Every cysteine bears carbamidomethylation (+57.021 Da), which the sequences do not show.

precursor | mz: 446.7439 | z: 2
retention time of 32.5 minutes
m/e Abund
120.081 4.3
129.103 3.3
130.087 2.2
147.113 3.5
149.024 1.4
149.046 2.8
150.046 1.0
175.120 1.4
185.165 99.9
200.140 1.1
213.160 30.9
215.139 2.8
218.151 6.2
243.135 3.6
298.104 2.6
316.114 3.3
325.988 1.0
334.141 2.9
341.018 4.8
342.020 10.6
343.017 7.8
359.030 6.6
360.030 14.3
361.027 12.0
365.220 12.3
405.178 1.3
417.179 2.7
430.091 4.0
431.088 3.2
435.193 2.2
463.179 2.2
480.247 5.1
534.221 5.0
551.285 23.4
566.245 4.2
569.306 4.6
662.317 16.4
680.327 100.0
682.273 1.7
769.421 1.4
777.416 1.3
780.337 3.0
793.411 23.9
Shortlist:
#1 VLEADFAK - 0.99
PTMs: none | Precursor error: +3.4 ppm | Intensity explained: 78% | Backbone bonds with an ion: 7 of 7 | Protein match: Proteasome subunit beta type-7 (PSMB7, Q99436) | Organism: Homo sapiens | Order not shown by the fragments: none
Explained peaks: y6 = 680.33, a2 = 185.17, b2 = 213.16, y7 = 793.41, y5 = 551.29, y6-18 = 662.32, y3 = 365.22, y2 = 218.15, y4 = 480.25, F immonium = 120.08, internal LE = 243.14, y1 = 147.11, y1-18 = 129.10, internal EAD = 316.11, internal ADF = 334.14, internal LE-28 = 215.14, internal EAD-18 = 298.10, y1-17 = 130.09, internal ADFA = 405.18, y2-18 = 200.14

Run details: Sample: Homo sapiens. The spectra were recorded with HCD fragmentation.